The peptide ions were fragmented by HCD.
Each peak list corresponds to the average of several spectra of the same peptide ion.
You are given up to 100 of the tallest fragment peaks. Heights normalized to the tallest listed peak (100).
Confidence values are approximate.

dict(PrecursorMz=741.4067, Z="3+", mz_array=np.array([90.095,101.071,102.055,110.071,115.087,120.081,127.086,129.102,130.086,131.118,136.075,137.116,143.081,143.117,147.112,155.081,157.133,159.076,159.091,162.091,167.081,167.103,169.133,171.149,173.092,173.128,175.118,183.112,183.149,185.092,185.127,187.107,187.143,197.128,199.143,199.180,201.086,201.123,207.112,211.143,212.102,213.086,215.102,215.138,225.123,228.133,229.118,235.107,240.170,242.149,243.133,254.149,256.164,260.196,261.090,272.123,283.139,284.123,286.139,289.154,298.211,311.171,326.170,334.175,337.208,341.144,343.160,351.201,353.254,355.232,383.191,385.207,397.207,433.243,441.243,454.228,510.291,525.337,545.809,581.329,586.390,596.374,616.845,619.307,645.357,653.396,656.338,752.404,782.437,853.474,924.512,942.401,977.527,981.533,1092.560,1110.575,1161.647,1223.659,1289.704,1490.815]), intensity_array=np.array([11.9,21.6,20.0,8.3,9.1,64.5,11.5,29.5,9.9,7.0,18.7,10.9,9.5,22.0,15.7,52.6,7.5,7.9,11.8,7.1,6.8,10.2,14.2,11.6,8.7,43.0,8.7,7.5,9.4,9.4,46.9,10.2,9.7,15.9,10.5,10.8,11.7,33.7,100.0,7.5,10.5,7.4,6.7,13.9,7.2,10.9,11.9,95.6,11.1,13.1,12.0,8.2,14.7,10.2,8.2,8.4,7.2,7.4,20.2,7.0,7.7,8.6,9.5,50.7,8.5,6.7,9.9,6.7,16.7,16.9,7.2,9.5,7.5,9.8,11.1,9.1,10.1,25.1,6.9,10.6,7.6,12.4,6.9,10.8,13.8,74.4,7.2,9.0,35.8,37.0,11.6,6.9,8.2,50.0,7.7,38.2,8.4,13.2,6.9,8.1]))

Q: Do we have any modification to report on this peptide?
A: The answer is yes: a heavy SILAC label on R23.

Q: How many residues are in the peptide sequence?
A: Length: 23 residues.

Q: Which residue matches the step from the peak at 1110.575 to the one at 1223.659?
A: The difference is 113.084, which corresponds to leucine or isoleucine (L/I), residue mass 113.084.

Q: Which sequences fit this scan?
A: SFVVADIPGLIEGAAEGAGLGIR(+10.01)
Chance of being right: 99%

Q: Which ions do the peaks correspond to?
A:
185.127	y1
298.211	y2
355.232	y3
525.337	y5
596.374	y6
653.396	y7
782.437	y8
853.474	y9
924.512	y10
981.533	y11
1110.575	y12
1223.659	y13
1490.815	y16
235.107	b2
334.175	b3
433.243	b4
619.307	b6
1092.560	y12-H2O
207.112	a2
115.087	internal-AA-CO
127.086	internal-PG-CO
143.081	internal-AA
155.081	internal-PG
171.149	internal-VV-CO
173.092	internal-AE-CO
183.149	internal-IP-CO
199.143	internal-VV
201.086	internal-AE
201.123	internal-DI-CO
211.143	internal-IP
215.138	internal-IE-CO
225.123	internal-IE-H2O
228.133	internal-GLG
229.118	internal-DI
242.149	internal-AGL
243.133	internal-IE
272.123	internal-AAE
286.139	internal-VAD
326.170	internal-DIP
383.191	internal-DIPG
385.207	internal-VVAD
397.207	internal-ADIP
510.291	internal-PGLIE
102.055	immonium E
120.081	immonium F

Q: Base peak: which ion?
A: The ion a2 gives the peak at m/z 207.112; it corresponds to the first 2 residues (SF), charge 1+, minus CO.

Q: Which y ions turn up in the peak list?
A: y1, y2, y3, y5, y6, y7, y8, y9, y10, y11, y12, y13 and y16.

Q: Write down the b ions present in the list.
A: b2, b3, b4 and b6.

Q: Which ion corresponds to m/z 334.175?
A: The peak at m/z 334.175 is the ion b3, which here means the first 3 residues (SFV), charge 1+.